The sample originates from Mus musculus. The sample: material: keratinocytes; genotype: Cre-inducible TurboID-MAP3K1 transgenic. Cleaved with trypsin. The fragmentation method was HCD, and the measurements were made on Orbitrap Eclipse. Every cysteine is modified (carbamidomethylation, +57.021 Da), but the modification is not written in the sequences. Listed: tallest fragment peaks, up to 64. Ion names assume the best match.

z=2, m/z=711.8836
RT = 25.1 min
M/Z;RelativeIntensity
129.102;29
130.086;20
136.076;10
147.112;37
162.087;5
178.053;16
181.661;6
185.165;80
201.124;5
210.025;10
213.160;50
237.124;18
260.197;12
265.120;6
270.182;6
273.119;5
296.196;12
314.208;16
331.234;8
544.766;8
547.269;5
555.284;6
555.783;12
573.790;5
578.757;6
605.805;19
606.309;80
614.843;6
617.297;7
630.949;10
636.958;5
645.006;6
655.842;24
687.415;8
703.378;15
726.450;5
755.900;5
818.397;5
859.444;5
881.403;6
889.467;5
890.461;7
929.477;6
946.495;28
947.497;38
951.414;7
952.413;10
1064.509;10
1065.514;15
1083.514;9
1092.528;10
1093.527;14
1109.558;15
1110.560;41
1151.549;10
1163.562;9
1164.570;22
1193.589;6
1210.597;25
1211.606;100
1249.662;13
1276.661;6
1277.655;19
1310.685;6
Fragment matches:
ion	m/z
y1	147.112
y2	260.197
y3	331.234
y6	687.415
y8	889.467
y9	946.495
y10	1109.558
y10^2+	555.284
y11	1210.597
y11^2+	605.805
b2	213.160
b3	314.208
b10	1092.528
b11	1163.562
b12	1276.661
y1-18	129.102
y1-17	130.086
y9-17	929.477
y11-17	1193.589
b3-18	296.196
a2	185.165
p-17^2+	703.378
Y immonium	136.076
ID: LVTYGSDRAEALK [99%]
Modifications: none | Chemical formula: C62H103N17O21 | Backbone bonds with an ion: 8 of 12 | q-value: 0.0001 | Protein: Propionyl-CoA carboxylase alpha chain, mitochondrial (Pcca, Q91ZA3) | Protein positions: 448-460 | Precursor neutral mass: 1421.753 Da